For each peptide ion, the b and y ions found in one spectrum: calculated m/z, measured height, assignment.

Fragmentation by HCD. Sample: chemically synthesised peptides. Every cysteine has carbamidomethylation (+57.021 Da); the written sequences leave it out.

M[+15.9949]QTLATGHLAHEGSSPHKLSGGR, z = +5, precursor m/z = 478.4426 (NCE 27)
276.10 : 24 (b2)
289.16 : 8 (y3)
309.19 : 34 (y6^2+)
376.19 : 51 (y4)
377.15 : 8 (b3)
377.72 : 9 (y7^2+)
393.20 : 9 (b11^3+)
404.54 : 2 (y12^3+)
426.25 : 16 (y8^2+)
428.70 : 4 (b8^2+)
436.21 : 7 (b12^3+)
450.23 : 15 (y13^3+)
469.76 : 9 (y9^2+)
473.91 : 11 (y14^3+)
485.24 : 4 (b9^2+)
489.28 : 84 (y5)
511.60 : 22 (y15^3+)
513.28 : 6 (y10^2+)
520.76 : 7 (b10^2+)
541.79 : 47 (y11^2+)
557.29 : 58 (y16^3+)
561.27 : 11 (b5)
576.30 : 53 (y17^3+)
589.29 : 12 (b11^2+)
591.28 : 4 (b17^3+)
606.31 : 29 (y12^2+)
609.98 : 54 (y18^3+)
617.37 : 16 (y6)
633.66 : 100 (y19^3+)
671.35 : 9 (y20^3+)
674.84 : 4 (y13^2+)
710.36 : 9 (y14^2+)
766.90 : 6 (y15^2+)

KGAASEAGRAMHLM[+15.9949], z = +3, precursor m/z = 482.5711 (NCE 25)
110.07 : 3 (imm H)
166.05 : 28 (y1)
279.14 : 17 (y2)
416.20 : 3 (y3)
416.20 : 3 (y7^2+)
451.72 : 12 (y8^2+)
515.76 : 6 (b11^2+)
516.24 : 6 (y9^2+)
544.27 : 6 (b6)
559.76 : 6 (y10^2+)
584.29 : 43 (b12^2+)
595.28 : 6 (y11^2+)
630.79 : 12 (y12^2+)
640.83 : 32 (b13^2+)
659.31 : 100 (y13^2+)

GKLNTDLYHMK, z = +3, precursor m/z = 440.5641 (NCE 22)
147.11 : 24 (y1)
186.12 : 36 (b2)
208.11 : 8 (y3^2+)
257.65 : 6 (b5^2+)
278.15 : 21 (y2)
289.64 : 13 (y4^2+)
299.21 : 8 (b3)
315.17 : 19 (b6^2+)
346.18 : 46 (y5^2+)
403.70 : 6 (y6^2+)
413.25 : 6 (b4)
415.21 : 37 (y3)
454.22 : 12 (y7^2+)
511.24 : 22 (y8^2+)
514.30 : 7 (b5)
521.77 : 16 (b9^2+)
567.78 : 100 (y9^2+)
578.28 : 78 (y4)
587.29 : 6 (b10^2+)
629.33 : 65 (b6)
631.83 : 4 (y10^2+)
691.36 : 47 (y5)
742.41 : 16 (b7)
806.39 : 22 (y6)
905.47 : 4 (b8)
907.43 : 16 (y7)
1021.48 : 6 (y8)

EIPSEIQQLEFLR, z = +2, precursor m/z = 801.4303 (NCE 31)
175.12 : 11 (y1)
243.13 : 8 (b2)
288.20 : 5 (y2)
427.22 : 16 (b4)
435.27 : 15 (y3)
467.26 : 1 (y7^2+)
523.80 : 1 (y8^2+)
556.26 : 2 (b5)
564.31 : 16 (y4)
631.84 : 1 (y10^2+)
669.35 : 1 (b6)
677.40 : 19 (y5)
680.37 : 100 (y11^2+)
736.91 : 1 (y12^2+)
805.46 : 28 (y6)
925.46 : 2 (b8)
933.52 : 52 (y7)
1046.60 : 29 (y8)
1175.64 : 18 (y9)
1262.67 : 26 (y10)
1359.73 : 40 (y11)

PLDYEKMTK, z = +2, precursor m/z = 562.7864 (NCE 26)
147.11 : 39 (y1)
211.14 : 27 (b2)
248.16 : 8 (y2)
326.17 : 29 (b3)
379.20 : 10 (y3)
514.26 : 9 (y8^2+)
799.40 : 12 (y6)
914.43 : 100 (y7)
978.46 : 11 (b8)
1027.51 : 32 (y8)